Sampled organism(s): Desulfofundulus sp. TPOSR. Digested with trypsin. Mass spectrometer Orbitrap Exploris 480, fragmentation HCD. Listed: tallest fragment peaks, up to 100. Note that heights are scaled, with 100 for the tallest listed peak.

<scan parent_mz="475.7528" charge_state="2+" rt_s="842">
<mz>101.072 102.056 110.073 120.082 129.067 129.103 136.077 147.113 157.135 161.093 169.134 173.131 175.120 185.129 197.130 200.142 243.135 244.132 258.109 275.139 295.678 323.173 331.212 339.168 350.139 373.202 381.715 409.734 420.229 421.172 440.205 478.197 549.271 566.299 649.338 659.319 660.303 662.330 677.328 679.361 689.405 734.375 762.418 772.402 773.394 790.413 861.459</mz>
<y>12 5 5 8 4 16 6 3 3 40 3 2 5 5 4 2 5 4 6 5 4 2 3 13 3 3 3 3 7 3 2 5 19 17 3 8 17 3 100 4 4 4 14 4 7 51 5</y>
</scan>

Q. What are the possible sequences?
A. KAGYEQIAA (confident, 99%)

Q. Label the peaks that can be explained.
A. 161.09 y2, 200.14 b2, 420.23 b4, 549.27 b5, 275.14 b5²⁺, 677.33 b6, 339.17 b6²⁺, 790.41 b7, 861.46 b8, 659.32 b6-H2O, 660.30 b6-NH3, 772.40 b7-H2O, 773.39 b7-NH3, 649.34 a6, 762.42 a7, 129.07 int. AG, 157.14 int. IA-CO, 185.13 int. IA, 258.11 int. EQ, 350.14 int. GYE, 421.17 int. YEQ, 478.20 int. GYEQ, 101.07 immonium Q, 102.06 immonium E, 136.08 immonium Y

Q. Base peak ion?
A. That's b6 at m/z 677.328, in other words the first 6 residues (KAGYEQ), charge 1+.